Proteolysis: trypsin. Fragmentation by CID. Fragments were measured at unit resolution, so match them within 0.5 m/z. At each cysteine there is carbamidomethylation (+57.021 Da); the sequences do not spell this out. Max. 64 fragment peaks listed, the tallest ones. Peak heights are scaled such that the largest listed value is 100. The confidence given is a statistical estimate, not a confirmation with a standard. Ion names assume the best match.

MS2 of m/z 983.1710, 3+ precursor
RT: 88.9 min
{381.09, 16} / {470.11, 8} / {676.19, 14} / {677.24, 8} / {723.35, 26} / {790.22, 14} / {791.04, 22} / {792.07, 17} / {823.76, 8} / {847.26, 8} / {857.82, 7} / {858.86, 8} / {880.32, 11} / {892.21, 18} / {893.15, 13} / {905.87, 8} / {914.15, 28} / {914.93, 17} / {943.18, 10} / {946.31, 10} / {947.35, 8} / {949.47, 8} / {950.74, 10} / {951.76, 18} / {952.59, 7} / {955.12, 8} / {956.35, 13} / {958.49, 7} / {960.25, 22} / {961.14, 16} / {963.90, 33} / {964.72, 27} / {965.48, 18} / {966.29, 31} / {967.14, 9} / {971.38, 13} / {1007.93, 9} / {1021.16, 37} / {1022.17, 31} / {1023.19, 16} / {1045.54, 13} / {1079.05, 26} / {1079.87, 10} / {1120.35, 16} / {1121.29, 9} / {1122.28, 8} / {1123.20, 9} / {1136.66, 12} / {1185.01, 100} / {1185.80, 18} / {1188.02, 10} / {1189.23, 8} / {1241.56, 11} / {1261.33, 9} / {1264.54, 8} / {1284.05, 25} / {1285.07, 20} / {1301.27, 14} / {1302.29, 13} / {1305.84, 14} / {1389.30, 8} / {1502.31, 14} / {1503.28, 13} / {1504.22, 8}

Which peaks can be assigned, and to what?
381.09 y3
676.19 y6
723.35 y13++
790.22 b8
791.04 y7 or b16-H2O++
823.76 y15++
847.26 b9
857.82 b17++
880.32 y16++
892.21 y8
893.15 y8 isotope
914.15 b18++
943.18 b10-NH3
960.25 b10
961.14 b10 isotope
963.90 b19++
1021.16 y9
1079.05 b21++
1120.35 y10
1121.29 y10 isotope
1185.01 b23++
1264.54 y24++
1284.05 b25++
1301.27 b13
1302.29 b13 isotope

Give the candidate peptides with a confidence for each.
1) YGQAGEALGLDLLSNPDLVETDPVVSFK | 99%